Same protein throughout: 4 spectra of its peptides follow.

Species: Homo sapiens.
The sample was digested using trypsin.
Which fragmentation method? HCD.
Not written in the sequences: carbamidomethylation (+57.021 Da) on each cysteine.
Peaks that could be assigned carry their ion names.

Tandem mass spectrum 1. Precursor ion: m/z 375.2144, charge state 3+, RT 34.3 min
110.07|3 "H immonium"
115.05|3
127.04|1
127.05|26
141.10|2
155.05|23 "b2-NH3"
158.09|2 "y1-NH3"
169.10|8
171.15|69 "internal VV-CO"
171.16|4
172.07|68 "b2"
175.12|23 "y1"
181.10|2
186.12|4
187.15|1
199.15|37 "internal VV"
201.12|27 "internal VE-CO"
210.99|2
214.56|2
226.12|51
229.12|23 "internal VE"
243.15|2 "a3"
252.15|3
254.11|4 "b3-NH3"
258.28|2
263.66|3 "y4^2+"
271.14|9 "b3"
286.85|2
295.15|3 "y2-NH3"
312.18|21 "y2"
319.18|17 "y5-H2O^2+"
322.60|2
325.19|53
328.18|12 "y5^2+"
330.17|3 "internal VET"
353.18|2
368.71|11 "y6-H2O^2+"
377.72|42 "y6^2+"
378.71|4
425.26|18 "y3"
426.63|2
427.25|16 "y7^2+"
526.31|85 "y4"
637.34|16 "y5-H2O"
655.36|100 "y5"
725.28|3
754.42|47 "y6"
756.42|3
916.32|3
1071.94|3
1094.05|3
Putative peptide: GNVVVETLHR
Probability: 99%

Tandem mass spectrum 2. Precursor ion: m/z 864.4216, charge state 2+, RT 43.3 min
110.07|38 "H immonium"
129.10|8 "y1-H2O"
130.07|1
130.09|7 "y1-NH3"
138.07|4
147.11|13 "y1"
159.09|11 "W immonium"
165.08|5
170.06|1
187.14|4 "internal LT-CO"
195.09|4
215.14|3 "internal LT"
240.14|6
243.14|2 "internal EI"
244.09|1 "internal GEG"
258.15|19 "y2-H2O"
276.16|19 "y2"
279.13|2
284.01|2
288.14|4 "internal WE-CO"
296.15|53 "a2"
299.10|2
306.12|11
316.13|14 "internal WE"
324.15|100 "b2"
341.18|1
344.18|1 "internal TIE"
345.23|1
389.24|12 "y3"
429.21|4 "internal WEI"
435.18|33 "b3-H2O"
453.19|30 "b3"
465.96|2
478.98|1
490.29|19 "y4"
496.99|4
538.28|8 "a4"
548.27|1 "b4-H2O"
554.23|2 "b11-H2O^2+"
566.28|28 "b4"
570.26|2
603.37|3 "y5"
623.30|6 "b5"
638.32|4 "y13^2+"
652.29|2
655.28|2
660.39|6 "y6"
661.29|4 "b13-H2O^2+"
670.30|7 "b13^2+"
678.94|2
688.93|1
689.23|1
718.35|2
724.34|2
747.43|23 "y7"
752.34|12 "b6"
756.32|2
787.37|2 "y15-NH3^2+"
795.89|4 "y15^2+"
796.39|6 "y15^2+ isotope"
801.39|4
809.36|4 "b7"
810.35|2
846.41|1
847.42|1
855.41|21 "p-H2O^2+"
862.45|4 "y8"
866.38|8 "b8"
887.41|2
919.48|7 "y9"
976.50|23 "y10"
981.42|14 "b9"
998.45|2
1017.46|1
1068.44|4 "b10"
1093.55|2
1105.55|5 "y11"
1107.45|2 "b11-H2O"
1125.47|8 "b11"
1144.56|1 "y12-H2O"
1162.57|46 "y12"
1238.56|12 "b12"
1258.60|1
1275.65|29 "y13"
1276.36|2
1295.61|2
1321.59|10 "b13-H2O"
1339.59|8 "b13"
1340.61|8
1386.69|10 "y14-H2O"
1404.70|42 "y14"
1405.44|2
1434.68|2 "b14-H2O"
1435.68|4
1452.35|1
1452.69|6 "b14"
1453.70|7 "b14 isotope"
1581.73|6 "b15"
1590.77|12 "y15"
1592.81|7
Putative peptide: HWEIGEGGDSGLTIEK
Probability: 99%

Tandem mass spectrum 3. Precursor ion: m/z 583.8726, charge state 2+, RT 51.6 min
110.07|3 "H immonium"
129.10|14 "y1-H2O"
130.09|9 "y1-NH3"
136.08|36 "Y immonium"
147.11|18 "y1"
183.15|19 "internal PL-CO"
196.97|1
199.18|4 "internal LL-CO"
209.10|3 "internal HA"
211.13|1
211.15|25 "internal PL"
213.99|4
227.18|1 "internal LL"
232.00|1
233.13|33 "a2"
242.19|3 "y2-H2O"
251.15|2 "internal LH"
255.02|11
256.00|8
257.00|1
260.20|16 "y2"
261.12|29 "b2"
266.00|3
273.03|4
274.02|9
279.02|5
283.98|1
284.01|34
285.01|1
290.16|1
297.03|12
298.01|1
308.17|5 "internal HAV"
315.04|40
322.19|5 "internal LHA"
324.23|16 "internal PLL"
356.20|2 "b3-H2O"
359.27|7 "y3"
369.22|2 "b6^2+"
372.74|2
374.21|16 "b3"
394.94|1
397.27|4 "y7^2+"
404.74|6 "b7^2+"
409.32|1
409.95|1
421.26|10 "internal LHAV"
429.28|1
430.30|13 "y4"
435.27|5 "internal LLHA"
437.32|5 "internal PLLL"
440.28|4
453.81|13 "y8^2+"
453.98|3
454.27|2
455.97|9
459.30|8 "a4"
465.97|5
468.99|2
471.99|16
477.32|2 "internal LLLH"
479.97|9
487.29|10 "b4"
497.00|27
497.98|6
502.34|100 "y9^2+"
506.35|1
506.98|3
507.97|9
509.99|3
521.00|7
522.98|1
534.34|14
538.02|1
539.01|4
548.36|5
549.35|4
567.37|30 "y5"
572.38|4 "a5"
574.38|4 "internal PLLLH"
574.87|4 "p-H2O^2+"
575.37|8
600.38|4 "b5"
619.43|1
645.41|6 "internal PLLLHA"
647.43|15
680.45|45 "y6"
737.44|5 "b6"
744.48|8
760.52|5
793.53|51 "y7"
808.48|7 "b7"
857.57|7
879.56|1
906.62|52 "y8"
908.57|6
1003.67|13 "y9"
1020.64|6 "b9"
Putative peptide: YPLLLHAVLK
Probability: 99%

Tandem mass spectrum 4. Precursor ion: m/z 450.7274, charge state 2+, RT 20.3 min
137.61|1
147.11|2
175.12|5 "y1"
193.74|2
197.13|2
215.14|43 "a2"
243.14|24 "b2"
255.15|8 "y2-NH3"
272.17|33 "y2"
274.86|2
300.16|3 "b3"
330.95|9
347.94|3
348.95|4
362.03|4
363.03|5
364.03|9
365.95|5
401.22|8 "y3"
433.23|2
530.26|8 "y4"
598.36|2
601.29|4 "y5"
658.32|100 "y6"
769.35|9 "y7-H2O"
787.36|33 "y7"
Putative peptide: IEGAEEPR
Probability: 99%

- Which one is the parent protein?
  Pleckstrin homology domain-containing family G member 6 (PLEKHG6, Q3KR16).

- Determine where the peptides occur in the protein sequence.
  HWEIGEGGDSGLTIEK (128-143), YPLLLHAVLK (316-325), GNVVVETLHR (678-687), IEGAEEPR (751-758).

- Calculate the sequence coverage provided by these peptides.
  They cover 44 of 790 residues (6%).